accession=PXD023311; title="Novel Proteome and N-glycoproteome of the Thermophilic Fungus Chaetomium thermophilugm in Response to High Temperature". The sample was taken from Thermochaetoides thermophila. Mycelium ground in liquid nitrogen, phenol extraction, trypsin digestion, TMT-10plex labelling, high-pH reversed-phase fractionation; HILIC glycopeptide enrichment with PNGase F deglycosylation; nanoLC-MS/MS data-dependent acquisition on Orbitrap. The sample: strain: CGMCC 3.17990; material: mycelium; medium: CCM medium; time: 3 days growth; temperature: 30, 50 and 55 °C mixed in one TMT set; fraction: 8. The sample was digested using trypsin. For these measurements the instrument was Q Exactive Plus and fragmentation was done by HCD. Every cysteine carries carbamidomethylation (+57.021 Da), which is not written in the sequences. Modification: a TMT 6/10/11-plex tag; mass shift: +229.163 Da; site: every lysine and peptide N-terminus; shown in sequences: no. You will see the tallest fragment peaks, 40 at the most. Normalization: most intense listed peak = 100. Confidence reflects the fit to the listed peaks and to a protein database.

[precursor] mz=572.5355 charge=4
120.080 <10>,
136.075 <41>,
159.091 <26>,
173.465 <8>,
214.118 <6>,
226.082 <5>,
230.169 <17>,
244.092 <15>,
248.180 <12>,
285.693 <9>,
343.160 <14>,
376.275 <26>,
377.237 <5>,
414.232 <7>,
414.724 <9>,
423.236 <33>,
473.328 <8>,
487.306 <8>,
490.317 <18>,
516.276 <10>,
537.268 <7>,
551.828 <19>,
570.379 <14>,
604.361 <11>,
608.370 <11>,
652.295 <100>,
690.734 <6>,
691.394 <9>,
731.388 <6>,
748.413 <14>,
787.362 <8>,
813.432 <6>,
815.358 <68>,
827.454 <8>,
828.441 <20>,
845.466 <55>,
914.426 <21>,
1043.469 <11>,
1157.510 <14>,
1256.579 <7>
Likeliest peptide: FCDYVENVWPGSNNK 99%
Modifications: only the fixed ones; Elemental formula: C97[13C]8H153N23[15N]2O30S; Calculated mass: 2286.1145 Da; Share of listed intensity explained: 86%; Backbone bonds with an ion: 14 of 14; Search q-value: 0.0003; Species: Chaetomium thermophilum; Measured neutral mass: 2286.113 Da; Residues whose order the peaks leave open: none
Peak annotations:
| m/z | ion |
|---|---|
| 120.08 | imm F |
| 136.08 | imm Y |
| 159.09 | imm W |
| 214.12 | int. NV |
| 226.08 | int. EN-H2O |
| 230.17 | tag ion |
| 244.09 | int. EN |
| 343.16 | int. VEN |
| 376.28 | y1 |
| 377.24 | b1 |
| 414.23 | y6-H2O^2 |
| 414.72 | y6-NH3^2 |
| 423.24 | y6^2 |
| 490.32 | y2 |
| 516.28 | y7^2 |
| 537.27 | b2 |
| 604.36 | y3 |
| 652.30 | b3 |
| 691.39 | y4 |
| 731.39 | y5-NH3 |
| 748.41 | y5 |
| 787.36 | a4 |
| 815.36 | b4 |
| 827.45 | y6-H2O |
| 828.44 | y6-NH3 |
| 845.47 | y6 |
| 914.43 | b5 |
| 1043.47 | b6 |
| 1157.51 | b7 |
| 1256.58 | b8 |